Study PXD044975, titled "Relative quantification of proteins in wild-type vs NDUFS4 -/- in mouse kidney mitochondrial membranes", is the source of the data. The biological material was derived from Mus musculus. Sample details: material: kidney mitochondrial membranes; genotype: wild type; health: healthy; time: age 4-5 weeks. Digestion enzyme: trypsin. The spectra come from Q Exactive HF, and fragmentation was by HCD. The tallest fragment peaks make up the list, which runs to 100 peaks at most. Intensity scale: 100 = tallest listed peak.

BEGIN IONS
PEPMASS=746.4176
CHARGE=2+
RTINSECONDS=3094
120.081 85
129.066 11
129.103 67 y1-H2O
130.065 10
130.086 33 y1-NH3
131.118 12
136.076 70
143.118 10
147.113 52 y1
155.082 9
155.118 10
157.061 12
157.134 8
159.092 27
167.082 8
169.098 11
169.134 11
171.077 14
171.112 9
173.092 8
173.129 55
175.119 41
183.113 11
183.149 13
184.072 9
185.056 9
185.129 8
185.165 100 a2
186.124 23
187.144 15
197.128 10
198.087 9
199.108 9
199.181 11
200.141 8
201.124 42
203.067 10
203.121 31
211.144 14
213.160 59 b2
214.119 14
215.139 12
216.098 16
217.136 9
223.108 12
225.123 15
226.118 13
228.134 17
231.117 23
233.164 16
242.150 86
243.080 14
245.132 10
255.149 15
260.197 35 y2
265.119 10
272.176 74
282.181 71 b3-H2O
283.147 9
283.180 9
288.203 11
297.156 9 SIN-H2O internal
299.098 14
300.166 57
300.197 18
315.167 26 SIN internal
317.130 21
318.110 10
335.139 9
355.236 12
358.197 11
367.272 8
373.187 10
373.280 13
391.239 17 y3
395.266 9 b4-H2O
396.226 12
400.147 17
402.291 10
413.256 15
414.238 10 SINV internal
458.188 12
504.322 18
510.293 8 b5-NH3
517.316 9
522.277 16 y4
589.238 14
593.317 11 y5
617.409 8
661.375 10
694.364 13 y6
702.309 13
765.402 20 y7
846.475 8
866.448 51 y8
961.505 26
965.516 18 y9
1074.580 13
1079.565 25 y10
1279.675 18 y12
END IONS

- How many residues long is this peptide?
  Residue count: 14.

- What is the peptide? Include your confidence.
  1. VLSINVTATAMMIK - 99%

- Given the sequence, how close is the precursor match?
  Theoretical m/z = 746.4173, thus error = +0.4 ppm.

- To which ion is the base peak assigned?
  Peak m/z 185.165 -> a2: the first 2 residues (VL), charge 1+, minus CO.